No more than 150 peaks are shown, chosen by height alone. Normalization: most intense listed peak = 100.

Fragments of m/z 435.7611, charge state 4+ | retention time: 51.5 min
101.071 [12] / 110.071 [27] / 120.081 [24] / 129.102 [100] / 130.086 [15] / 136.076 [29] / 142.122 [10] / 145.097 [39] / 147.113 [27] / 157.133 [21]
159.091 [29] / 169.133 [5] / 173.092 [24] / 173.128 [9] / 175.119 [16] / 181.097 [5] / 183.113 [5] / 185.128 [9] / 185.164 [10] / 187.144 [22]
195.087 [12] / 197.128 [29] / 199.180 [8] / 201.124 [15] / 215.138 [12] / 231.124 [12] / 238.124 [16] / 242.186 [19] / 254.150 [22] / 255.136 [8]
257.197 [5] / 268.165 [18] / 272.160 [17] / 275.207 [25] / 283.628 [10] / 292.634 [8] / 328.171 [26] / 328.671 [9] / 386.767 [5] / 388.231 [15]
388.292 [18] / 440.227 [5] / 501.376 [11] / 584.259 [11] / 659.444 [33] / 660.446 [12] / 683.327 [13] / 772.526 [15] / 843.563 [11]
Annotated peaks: [(110.071, "Imm-H"), (129.102, "y(1)-H2O"), (130.086, "y(1)-NH3"), (147.113, "y(1)"), (254.150, "LGT-H2O internal"), (257.197, "y(2)-H2O"), (272.160, "LGT internal"), (275.207, "y(2)"), (283.628, "b(5)-H2O(2+)"), (292.634, "b(5)(2+)"), (386.767, "y(7)(2+)"), (388.292, "y(3)"), (440.227, "b(8)-H2O(2+)"), (501.376, "y(4)"), (584.259, "b(5)"), (659.444, "y(6)"), (660.446, "y(6)+i"), (683.327, "b(6)"), (772.526, "y(7)"), (843.563, "y(8)")]
Rank 1: KHGC(cam)TVLTALGTILKK
Certainty: very strong
PTMs: carbamidomethylation on C4 | Chemical formula: C77H138N22O21S | Error: +1.5 ppm | Explained intensity: 45% | Bond coverage: 9 of 15 | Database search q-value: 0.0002 | Protein match: Myoglobin (Mb, P04247) | Residues: 64-79 | Taxon: Mus musculus | Neutral mass: 1739.015 Da | Residues the ladder does not order: K1-T5, L7-T8, G11-T12

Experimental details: Source organism: Mus musculus. Recorded for this sample: strain: mdxmTR; material: skeletal muscle. enzyme=trypsin. For these measurements the instrument was Q Exactive.